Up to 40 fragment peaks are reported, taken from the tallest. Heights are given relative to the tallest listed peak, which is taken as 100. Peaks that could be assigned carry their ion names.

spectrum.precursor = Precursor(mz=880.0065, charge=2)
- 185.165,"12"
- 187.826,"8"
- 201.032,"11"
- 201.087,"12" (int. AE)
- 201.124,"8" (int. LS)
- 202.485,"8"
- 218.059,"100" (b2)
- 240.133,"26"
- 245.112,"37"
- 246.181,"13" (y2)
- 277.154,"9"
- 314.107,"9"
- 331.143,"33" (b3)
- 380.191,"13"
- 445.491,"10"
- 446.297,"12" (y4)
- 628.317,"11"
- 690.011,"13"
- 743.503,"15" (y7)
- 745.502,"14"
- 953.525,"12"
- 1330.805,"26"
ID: GC(cam)IVSAELSVLALSIVK, 90%
PTMs: carbamidomethylation on C2
Formula: C78H139N19O24S
Error: +1.3 ppm
Explained intensity: 47%
Source protein: 40S ribosomal protein S6 (MMYC01_200757, A0A175WH16)

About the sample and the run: organism=Madurella mycetomatis. Sample details: strain: MM55; material: mycelia; treatment: iron limitation; time: 7 days; medium: iron-deplete yeast nitrogen base with glucose and glutamine, pH 6.5; extract: SDS lysate, FASP tryptic digest. The peptides result from digestion with trypsin. Tandem mass spectra were obtained on Q Exactive by means of HCD fragmentation.